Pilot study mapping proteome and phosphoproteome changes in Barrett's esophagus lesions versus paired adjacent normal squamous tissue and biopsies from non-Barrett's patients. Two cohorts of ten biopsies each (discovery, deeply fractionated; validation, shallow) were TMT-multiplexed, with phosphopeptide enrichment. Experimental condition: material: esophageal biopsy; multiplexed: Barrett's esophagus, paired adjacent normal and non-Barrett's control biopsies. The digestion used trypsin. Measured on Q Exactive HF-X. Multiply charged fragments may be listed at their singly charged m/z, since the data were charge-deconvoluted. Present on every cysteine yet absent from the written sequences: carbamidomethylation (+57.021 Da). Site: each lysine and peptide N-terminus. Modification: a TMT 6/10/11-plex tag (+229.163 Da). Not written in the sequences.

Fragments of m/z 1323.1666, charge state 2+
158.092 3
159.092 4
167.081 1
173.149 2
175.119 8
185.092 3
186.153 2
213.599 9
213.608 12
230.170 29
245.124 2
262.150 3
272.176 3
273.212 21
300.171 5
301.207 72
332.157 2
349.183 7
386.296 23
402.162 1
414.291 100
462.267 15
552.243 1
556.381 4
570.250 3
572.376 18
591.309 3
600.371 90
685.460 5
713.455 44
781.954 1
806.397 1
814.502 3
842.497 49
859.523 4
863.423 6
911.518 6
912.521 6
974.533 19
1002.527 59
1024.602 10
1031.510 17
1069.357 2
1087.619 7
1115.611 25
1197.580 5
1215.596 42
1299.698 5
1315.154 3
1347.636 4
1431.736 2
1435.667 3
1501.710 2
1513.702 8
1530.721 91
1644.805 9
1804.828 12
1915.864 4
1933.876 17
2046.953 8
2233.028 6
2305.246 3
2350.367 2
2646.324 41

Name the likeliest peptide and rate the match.
AIWIECLPSMPSPAGSQELSSR
Confidence: 99%
Lower-ranked matches: none

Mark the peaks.
414.291	b(2)
1530.721	y(15)
600.371	b(3)
301.207	b(1)
1002.527	b(6)
842.497	b(5)
713.455	b(4)
1215.596	y(12)
230.170	intact tag
1115.611	b(7)
386.296	a(2)
273.212	a(1)
974.533	a(6)
572.376	a(3)
1031.510	y(10)
462.267	y(4)
1513.702	y(15)-NH3
175.119	y(1)
1087.619	a(7)
349.183	y(3)
863.423	y(8)
1197.580	y(12)-H2O
685.460	a(4)
300.171	internal-IW
1299.698	b(9)
1915.864	y(18)-NH3
159.092	Imm-W
272.176	internal-IW-CO
591.309	y(5)
814.502	a(5)
158.092	y(1)-NH3
185.092	internal-PS
570.250	internal-PAGSQE
262.150	y(2)
245.124	y(2)-NH3
332.157	y(3)-NH3
806.397	y(7)
167.081	internal-PS-H2O
402.162	internal-GSQE